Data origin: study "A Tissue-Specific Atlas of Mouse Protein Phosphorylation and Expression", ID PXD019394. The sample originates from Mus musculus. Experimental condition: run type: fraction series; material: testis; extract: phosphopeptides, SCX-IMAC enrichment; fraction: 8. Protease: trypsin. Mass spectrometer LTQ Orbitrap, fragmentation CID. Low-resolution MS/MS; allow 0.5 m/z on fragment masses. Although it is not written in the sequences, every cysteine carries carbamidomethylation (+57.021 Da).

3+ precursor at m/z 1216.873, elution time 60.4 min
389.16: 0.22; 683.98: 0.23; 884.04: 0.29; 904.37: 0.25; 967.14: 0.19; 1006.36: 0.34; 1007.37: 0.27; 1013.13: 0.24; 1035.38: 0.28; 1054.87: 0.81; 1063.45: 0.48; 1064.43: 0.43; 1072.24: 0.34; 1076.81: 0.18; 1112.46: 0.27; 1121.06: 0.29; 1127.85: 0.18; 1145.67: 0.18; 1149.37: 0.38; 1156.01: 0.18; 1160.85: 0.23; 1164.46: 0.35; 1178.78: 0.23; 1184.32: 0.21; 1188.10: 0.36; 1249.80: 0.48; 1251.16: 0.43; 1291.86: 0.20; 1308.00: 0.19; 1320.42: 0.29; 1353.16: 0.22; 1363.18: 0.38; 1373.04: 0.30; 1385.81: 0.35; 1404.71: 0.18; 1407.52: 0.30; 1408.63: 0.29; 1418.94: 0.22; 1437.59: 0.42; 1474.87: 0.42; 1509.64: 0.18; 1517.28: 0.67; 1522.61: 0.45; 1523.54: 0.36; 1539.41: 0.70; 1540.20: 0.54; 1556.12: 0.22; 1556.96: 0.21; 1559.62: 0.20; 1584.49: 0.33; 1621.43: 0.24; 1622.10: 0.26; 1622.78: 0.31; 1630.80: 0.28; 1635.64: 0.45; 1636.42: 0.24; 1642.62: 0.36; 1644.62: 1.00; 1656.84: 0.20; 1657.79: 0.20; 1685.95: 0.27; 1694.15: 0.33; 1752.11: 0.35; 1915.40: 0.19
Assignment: ACEPIIQN[+0.9840]FCHDVADNQIDSGDLMECLIQNK (0.25); alternatively ACEPIIQ[+0.9840]NFCHDVADNQIDSGDLMECLIQNK (0.25); alternatively ACEPIIQNFCHDVADN[+0.9840]QIDSGDLMECLIQNK (0.20); alternatively ACEPIIQNFCHDVADNQ[+0.9840]IDSGDLMECLIQNK (0.15)
Protein match: Golgi apparatus protein 1 (Glg1, Q61543); Location: 691-721; Precursor neutral mass: 3647.597 Da
Assigned peaks for the leading candidate: 389.16 y3 | 904.37 y7 | 1035.38 y8 | 1112.46 b19-H2O++ | 1156.01 b20-H2O++ | 1251.16 b22++ | 1308.00 b23++ | 1320.42 y11 | 1373.04 b24++ | 1407.52 y12 | 1408.63 y12 iso1 | 1418.94 y24++ | 1437.59 b25++ | 1522.61 y13 | 1523.54 y13 iso1 | 1539.41 y26++ | 1622.10 b28-H2O++ or b28-NH3++ | 1630.80 b28++ | 1635.64 y14 | 1644.62 y28++ | 1656.84 b14 | 1657.79 b14 iso1 | 1685.95 b29-H2O++ | 1752.11 b30++